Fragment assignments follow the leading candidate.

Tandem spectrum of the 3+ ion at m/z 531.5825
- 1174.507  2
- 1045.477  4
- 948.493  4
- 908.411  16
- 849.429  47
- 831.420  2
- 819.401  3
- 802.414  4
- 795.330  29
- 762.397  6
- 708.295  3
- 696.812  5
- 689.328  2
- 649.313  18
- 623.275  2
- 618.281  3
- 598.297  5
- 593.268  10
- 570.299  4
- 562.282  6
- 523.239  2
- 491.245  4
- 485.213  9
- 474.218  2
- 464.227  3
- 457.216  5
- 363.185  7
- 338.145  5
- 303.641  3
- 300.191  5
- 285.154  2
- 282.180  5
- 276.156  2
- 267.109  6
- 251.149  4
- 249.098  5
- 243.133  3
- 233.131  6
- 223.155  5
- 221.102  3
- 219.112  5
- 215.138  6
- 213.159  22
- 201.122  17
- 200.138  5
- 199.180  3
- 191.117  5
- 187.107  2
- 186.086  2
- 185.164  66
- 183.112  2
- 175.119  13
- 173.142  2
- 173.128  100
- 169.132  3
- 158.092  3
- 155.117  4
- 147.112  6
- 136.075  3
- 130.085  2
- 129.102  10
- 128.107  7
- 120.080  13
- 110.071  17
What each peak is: -
Rank 1: no reliable match

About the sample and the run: Species in the dataset: Caenorhabditis elegans and Homo sapiens. The enzyme used for digestion was trypsin. The fragmentation method was HCD, and the measurements were made on Q Exactive HF.